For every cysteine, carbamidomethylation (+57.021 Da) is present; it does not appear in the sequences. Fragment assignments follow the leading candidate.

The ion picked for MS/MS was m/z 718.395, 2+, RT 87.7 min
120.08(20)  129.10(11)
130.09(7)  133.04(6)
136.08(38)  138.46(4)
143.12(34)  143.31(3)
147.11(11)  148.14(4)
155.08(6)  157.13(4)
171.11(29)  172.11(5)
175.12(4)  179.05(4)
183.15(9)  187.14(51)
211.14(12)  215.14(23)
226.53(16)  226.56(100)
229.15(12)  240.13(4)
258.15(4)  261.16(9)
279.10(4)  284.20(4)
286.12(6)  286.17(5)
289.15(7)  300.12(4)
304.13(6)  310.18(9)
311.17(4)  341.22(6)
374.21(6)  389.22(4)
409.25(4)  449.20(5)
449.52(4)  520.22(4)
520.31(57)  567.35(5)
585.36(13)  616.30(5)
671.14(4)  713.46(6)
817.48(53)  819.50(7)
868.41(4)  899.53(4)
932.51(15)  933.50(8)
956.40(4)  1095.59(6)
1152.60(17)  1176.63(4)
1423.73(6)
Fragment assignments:
mz,ion
147.11,y1 +K
310.18,y2 +Y
520.31,y4 +PL
817.48,y7 +PSL
409.25,y7²⁺
932.51,y8 +D
1095.59,y9 +Y
1152.60,y10 +G
171.11,b2 +GL
284.20,b3 +L
341.22,b4 +G
129.10,y1-H2O
130.09,y1-NH3
143.12,a2
374.21,internal PLY
449.20,internal LGYD
136.08,Y immonium
Leading candidate: GLLGYDPSLPLYK
Confidence: 99%
Other contenders: none
Chemical formula: C69H106N14O19
Backbone bonds with an ion: 8 of 12
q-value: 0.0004
Source protein: ABC transporter substrate-binding protein (CBS1_09685, A0ABX5QUI4)
Residues: 405-417
Measured neutral mass: 1434.775 Da
Cleavage: one end was not made by the enzyme
Residues whose order the peaks leave open: G1-L2, P7-L9, P10-L11

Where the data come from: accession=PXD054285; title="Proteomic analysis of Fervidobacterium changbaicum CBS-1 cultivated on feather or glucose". Taxonomy: Fervidobacterium changbaicum. Digestion protease: trypsin. The experiment used Orbitrap Exploris 480 as its mass spectrometer.